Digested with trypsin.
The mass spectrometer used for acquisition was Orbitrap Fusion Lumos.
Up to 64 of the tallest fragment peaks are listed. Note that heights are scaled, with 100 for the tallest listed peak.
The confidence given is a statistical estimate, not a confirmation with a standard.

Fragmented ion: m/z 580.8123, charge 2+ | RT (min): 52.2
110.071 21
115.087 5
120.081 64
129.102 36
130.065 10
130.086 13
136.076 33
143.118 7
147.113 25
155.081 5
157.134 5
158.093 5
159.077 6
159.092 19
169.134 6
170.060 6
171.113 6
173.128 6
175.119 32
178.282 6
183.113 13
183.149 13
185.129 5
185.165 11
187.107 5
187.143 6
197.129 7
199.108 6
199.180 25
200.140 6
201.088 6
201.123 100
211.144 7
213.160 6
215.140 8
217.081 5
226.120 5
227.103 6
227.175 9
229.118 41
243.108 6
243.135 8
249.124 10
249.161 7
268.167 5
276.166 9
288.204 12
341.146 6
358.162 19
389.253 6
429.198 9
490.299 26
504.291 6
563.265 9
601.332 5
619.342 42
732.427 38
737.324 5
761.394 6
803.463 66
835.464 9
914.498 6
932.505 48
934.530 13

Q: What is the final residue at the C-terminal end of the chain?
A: R, arginine.

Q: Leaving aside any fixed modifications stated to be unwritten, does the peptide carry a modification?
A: No reportable modification.

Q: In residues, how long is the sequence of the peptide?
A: Length: 10 residues.

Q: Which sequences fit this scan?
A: DLEALETLTR
Reliability: very high

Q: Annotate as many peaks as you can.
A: 175.119 is y1, 276.166 is y2, 389.253 is y3, 490.299 is y4, 619.342 is y5, 732.427 is y6, 803.463 is y7, 932.505 is y8, 229.118 is b2, 358.162 is b3, 429.198 is b4, 158.093 is y1-NH3, 601.332 is y5-H2O, 914.498 is y8-H2O, 201.123 is a2, 157.134 is AL-CO internal, 185.129 is AL internal, 187.143 is TL-CO internal, 197.129 is TL-H2O internal, 201.088 is EA internal, 215.140 is TL internal, 243.135 is LE internal

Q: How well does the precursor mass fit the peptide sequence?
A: Error +1.4 ppm vs. calculated m/z 580.8115.

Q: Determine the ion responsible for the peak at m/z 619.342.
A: m/z 619.342 is identified as y5, representing the last 5 residues (ETLTR), charge 1+.

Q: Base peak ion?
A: m/z 201.123 is identified as a2, representing the first 2 residues (DL), charge 1+, minus CO.

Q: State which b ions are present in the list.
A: b2, b3 and b4.